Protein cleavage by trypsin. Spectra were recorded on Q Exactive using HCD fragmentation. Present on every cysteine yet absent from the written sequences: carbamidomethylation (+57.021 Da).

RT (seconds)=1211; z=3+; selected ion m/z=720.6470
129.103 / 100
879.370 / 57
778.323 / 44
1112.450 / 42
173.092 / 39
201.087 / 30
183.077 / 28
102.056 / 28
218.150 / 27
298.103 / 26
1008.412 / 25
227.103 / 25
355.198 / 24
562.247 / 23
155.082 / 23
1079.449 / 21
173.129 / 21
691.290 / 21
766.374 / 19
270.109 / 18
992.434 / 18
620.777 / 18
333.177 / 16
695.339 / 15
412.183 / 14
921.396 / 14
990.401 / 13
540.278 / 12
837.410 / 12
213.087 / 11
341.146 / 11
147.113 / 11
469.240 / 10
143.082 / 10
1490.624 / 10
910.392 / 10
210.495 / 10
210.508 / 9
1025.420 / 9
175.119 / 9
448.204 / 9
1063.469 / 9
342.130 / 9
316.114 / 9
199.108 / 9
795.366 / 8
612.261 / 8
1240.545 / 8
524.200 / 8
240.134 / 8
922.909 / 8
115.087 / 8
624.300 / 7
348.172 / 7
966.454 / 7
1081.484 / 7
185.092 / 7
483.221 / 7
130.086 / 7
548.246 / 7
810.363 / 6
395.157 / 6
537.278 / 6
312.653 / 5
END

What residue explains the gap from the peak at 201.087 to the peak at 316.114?
The spacing comes out at 115.027. That corresponds to aspartate (D), residue mass 115.027.

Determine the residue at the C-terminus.
K, that is, lysine.

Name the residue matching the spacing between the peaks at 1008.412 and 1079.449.
A difference of 71.037 is observed; it matches alanine (A), residue mass 71.037.

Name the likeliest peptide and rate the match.
  EADPEKPGDAAAETSENDDAK [0.99]

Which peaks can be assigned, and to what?
102.056 is a1, 115.087 is int(AA-CO), 129.103 is y1-H2O, 130.086 is y1-NH3, 143.082 is int(AA), 147.113 is y1, 155.082 is int(PG), 173.092 is a2, 183.077 is b2-H2O, 185.092 is int(DP-CO), 199.108 is int(PE-CO), 201.087 is b2, 213.087 is int(DP), 218.150 is y2, 227.103 is int(PE), 270.109 is int(PGD), 298.103 is b3-H2O, 316.114 is b3, 333.177 is y3, 341.146 is int(PGDA), 342.130 is int(DPE), 355.198 is int(PEK), 395.157 is b4-H2O, 412.183 is int(PGDAA), 448.204 is y4, 483.221 is int(PGDAAA), 524.200 is b5-H2O, 562.247 is y5, 624.300 is int(PEKPGD), 691.290 is y6, 778.323 is y7, 879.370 is y8, 921.396 is b9-H2O, 922.909 is y18^2+, 990.401 is y9-H2O, 992.434 is b10-H2O, 1008.412 is y9, 1063.469 is b11-H2O, 1079.449 is y10, 1081.484 is b11, 1490.624 is y15

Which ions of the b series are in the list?
b2, b3 and b11.

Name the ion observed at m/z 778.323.
m/z 778.323 is y7: the last 7 residues (SENDDAK), charge 1+.

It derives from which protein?
SAP domain-containing protein (BOX15_Mlig015350g2, A0A267ET08), residues 476 to 496 (shared; other genes: 5).